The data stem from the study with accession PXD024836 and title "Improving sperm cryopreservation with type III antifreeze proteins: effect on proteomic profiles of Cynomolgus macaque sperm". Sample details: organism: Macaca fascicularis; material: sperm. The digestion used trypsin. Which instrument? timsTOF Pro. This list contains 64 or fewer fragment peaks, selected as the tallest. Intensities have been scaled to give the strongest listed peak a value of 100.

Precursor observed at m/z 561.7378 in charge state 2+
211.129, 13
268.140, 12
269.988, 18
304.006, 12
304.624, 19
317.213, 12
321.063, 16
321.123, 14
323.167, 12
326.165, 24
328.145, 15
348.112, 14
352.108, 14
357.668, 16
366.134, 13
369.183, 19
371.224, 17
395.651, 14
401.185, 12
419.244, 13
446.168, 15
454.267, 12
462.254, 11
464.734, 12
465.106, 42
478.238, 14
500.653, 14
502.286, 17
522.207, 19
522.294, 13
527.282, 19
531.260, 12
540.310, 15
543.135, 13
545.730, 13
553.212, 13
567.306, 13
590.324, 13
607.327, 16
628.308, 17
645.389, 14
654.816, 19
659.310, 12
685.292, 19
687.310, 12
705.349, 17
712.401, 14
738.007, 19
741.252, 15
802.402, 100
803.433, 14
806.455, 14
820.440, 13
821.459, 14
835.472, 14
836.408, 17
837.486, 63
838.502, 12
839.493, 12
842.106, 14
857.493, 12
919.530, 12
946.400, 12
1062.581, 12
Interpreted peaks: 317.213 -> y3, 321.063 -> b2, 590.324 -> y5, 705.349 -> y6, 802.402 -> y7
Sequence: C(cam)C(cam)PDIC(cam)GIK 0.90
Precursor error: -5.1 ppm; Observed mass: 1121.461 Da